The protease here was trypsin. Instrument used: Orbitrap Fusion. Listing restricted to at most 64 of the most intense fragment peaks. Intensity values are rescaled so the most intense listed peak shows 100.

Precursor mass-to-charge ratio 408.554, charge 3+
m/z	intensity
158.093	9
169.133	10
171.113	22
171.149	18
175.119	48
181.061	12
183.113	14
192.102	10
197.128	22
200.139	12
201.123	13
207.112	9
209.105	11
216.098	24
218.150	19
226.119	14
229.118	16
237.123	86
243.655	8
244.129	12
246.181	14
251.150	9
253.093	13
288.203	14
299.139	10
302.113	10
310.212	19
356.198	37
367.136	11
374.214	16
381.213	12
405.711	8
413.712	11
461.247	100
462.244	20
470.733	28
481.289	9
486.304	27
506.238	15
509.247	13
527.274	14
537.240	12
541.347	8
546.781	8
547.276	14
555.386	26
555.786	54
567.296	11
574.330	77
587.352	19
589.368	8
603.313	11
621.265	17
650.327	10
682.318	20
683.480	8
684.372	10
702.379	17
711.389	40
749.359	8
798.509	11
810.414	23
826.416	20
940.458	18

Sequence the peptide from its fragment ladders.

The neutral mass is 1222.640 Da for the 3+ precursor at m/z 408.554.

Series: y; read from: C-terminus; start: water plus a proton (19.018):
y1 175.119: +156.101 = R
y3 374.214: +199.095 = a gap that fits A + Q (order open)
y4 461.247: +87.033 = S
y5 574.330: +113.083 = L/I
y6 711.389: +137.059 = H
y7 826.416: +115.027 = D
y8 940.458: +114.042 = N
What is left from the last y ion to MH+: 283.19 = residues left unassigned

b series, N-terminal residue first, counted from a proton (1.007):
b2 171.113: +170.106 = a gap that fits A + V, or G + L/I (order open)
b 650.327: +479.214 = residues left unassigned

Given the precursor mass, the b ion at 171.113 and the y ion at 940.458 break bonds that are 113.08 apart: L/I

Putting the steps together: <170.106>LNDHLS<199.095>R. This is not a full sequence. L is written for L/I.

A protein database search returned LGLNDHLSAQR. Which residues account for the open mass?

Gap 170.106 -> LG (170.106)
Gap 199.095 -> AQ (199.096)
The whole peptide comes to 1222.642 Da, against 1222.640 measured.

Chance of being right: 0.99
Labelled peaks:
ion	m/z
y1-NH3	158.093
b2	171.113
y1	175.119
int. LS-H2O	183.113
int. LS	201.123
int. HL	251.150
int. DH	253.093
y6(2+)	356.198
int. NDH	367.136
y3	374.214
b4-NH3	381.213
y7(2+)	413.712
y4	461.247
y8(2+)	470.733
y9(2+)	527.274
y10-H2O(2+)	546.781
y10-NH3(2+)	547.276
y10(2+)	555.786
y5	574.330
b6	650.327
y6	711.389
y7	826.416
y8	940.458